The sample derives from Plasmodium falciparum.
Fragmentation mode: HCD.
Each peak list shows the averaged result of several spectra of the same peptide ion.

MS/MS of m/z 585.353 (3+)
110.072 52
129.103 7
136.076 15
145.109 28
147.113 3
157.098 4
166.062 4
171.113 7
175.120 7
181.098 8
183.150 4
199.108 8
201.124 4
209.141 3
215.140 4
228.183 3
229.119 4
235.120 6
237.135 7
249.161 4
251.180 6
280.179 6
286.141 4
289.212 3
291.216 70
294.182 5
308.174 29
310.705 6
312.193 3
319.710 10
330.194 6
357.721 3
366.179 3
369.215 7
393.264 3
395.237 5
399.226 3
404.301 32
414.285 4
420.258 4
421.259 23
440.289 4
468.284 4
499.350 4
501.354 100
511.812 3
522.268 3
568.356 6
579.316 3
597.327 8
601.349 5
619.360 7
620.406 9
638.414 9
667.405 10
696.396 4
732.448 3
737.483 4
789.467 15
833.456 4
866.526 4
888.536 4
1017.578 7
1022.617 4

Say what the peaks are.
  291.216 y1
  404.301 y2
  501.354 y3
  251.180 y3²⁺
  638.414 y4
  319.710 y4²⁺
  737.483 y5
  866.526 y6
  1022.617 y8
  511.812 y8²⁺
  568.356 y9²⁺
  667.405 y11²⁺
  308.174 b1
  421.259 b2
  619.360 b4
  732.448 b5
  789.467 b6
  888.536 b7
  1017.578 b8
  620.406 y4-H2O
  601.349 b4-H2O
  280.179 a1
  393.264 a2
  129.103 internal-GV-CO
  157.098 internal-GV
  171.113 internal-LG
  181.098 internal-PT-H2O
  199.108 internal-PT
  201.124 internal-VE-CO
  209.141 internal-VH-CO
  215.140 internal-TL
  229.119 internal-VE
  235.120 internal-HP
  237.135 internal-VH
  286.141 internal-GVE
  294.182 internal-IPT-H2O
  312.193 internal-IPT
  366.179 internal-EVH
  369.215 internal-PTLG
  399.226 internal-LGVE
  468.284 internal-PTLGV
  597.327 internal-PTLGVE
  110.072 imm. H
  136.076 imm. Y
  145.109 intact tag

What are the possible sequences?
[iTRAQ4plex]-YIPTLGVEVHPLK[iTRAQ4plex], 99%

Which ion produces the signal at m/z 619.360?
mz=619.360; ion=b4; description=the first 4 residues (YIPT), charge 1+

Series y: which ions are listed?
y1, y2, y3, y4, y5, y6, y8, y9 and y11.

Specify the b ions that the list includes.
b1, b2, b4, b5, b6, b7 and b8.